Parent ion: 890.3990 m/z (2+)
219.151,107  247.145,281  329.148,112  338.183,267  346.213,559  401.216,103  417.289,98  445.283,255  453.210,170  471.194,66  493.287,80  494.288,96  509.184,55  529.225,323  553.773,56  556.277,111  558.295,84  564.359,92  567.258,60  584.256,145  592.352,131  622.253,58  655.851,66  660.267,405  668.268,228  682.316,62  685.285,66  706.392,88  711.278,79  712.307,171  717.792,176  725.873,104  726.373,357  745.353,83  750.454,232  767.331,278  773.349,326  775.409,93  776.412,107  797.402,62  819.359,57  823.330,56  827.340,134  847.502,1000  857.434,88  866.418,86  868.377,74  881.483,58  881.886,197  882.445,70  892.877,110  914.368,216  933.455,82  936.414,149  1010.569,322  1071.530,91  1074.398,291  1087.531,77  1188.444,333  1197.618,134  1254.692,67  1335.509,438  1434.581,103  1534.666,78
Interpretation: FVVVFNC[Carbamidomethyl]SDQMDYR
Confidence: 99%
Chemical formula: C78H114N20O24S2; Calculated mass: 1778.7756 Da; Mass error: +4.4 ppm; Explained intensity: 46%; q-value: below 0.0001; Order not shown by the fragments: F1-V2, Y13-R14
Identified fragments: [(338.183, "y2 +YR"), (453.210, "y3 +D"), (584.256, "y4 +M"), (712.307, "y5 +Q"), (827.340, "y6 +D"), (914.368, "y7 +S"), (1074.398, "y8 +C[Carbamidomethyl]"), (1188.444, "y9 +N"), (1335.509, "y10 +F"), (668.268, "y10 2+"), (1434.581, "y11 +V"), (717.792, "y11 2+"), (767.331, "y12 2+ +V"), (247.145, "b2 +FV"), (346.213, "b3 +V"), (445.283, "b4 +V"), (592.352, "b5 +F"), (706.392, "b6 +N"), (866.418, "b7 +C[Carbamidomethyl]"), (219.151, "a2"), (417.289, "a4"), (564.359, "a5"), (881.886, "prec-NH3 2+"), (509.184, "FNC[Carbamidomethyl]S internal")]

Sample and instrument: The sample analysed here came from Adineta vaga. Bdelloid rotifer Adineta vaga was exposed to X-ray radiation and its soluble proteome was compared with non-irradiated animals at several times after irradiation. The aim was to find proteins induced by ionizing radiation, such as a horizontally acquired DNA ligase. Recorded for this sample: material: whole animal soluble protein extract. The protease used was trypsin. Acquired on timsTOF Pro.